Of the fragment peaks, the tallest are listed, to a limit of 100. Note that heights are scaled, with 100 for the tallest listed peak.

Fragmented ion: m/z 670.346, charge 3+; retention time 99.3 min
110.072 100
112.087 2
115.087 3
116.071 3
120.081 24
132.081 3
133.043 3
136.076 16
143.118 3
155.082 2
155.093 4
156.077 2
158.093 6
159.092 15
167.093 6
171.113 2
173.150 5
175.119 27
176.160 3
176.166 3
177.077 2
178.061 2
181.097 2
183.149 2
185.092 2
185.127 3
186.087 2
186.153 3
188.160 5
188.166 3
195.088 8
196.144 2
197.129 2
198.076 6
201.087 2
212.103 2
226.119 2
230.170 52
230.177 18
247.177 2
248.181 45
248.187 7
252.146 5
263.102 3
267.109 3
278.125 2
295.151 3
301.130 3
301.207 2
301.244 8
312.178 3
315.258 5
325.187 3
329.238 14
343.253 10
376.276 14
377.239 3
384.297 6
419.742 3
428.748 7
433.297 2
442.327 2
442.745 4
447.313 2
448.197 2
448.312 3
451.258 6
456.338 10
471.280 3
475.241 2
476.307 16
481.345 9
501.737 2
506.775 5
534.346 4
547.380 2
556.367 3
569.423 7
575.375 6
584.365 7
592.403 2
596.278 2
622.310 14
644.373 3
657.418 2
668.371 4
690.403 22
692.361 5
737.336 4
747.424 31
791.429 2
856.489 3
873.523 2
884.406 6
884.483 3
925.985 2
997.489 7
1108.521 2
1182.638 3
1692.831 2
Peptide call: (tmt)-VFVDGHQLFDFYHR
Assignment confidence: 99%
PTMs: a TMT 6/10/11-plex tag on the N-terminus | Molecular formula: C93[13C]4H134N23[15N]O23 | Calculated mass: 2008.0158 Da | Bonds covered: 13 of 13 | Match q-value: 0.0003 | Organism: Homo sapiens | Observed mass: 2008.016 Da | Residues the ladder does not order: none
Peak labels: 110.072 is Imm-H | 112.087 is Imm-R-NH3 | 120.081 is Imm-F | 136.076 is Imm-Y | 158.093 is y1-NH3 | 167.093 is int GH-CO | 175.119 is y1 | 195.088 is int GH | 230.170 is cleaved tag | 263.102 is int FD | 295.151 is y2-NH3 | 301.130 is int YH | 301.244 is a1 | 312.178 is y2 | 329.238 is b1 | 442.745 is b6++ | 448.197 is int FYH | 448.312 is a2 | 475.241 is y3 | 476.307 is b2 | 506.775 is b7++ | 547.380 is a3 | 575.375 is b3 | 622.310 is y4 | 690.403 is b4 | 737.336 is y5 | 747.424 is b5 | 856.489 is a6 | 884.406 is y6 | 884.483 is b6 | 997.489 is y7 | 1108.521 is y8-NH3

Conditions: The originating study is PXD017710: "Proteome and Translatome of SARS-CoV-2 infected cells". Sample organism: Homo sapiens. For digestion, trypsin was used. Mass spectrometer Q Exactive HF, fragmentation HCD.